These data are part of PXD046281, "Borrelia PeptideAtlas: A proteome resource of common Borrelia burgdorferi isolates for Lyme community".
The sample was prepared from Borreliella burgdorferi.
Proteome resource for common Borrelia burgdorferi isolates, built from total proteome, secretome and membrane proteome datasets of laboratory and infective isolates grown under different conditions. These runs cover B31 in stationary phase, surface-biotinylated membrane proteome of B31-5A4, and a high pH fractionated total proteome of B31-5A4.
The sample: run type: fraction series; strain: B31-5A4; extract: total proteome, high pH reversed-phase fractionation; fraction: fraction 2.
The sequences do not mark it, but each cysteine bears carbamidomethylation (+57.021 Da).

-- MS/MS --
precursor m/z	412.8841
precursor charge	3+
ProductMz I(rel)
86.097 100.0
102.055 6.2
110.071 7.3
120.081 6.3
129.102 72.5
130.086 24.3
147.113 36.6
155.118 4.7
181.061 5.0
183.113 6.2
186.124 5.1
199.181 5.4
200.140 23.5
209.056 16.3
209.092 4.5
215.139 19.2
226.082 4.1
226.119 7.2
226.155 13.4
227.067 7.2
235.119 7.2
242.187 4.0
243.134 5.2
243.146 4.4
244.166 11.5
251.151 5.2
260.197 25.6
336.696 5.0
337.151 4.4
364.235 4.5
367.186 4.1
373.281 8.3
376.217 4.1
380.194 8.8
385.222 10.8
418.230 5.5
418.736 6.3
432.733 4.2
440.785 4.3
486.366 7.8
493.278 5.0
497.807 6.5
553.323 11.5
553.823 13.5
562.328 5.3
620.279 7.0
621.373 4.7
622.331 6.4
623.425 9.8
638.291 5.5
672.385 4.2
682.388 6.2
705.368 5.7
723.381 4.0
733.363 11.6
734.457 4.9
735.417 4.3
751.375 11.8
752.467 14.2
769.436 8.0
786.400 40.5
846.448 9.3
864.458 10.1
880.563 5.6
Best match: (-18.01)-EN(+0.98)GALPHYKPK
ID confidence: very high, 99%
PTMs: cyclisation to pyroglutamate on the N-terminus and deamidation on N2
Molecular formula: C57H85N15O16
Calculated monoisotopic mass: 1235.6299 Da
Mass error: +0.5 ppm
Share of listed intensity explained: 44%
Bonds covered: 5 of 10
Measured neutral mass: 1235.630 Da
Identified fragments: immonium L/I 86.097, y1-H2O+ 129.102, y1+ 147.113, y1-NH3+ 130.086, b2-H2O+ 209.056, y2-H2O+ 226.155, y2+ 244.166, y6++ 385.222, y6+ 769.436, immonium H 110.071, b2+ 227.067, immonium E 102.055, y5++ 336.696, y5+ 672.385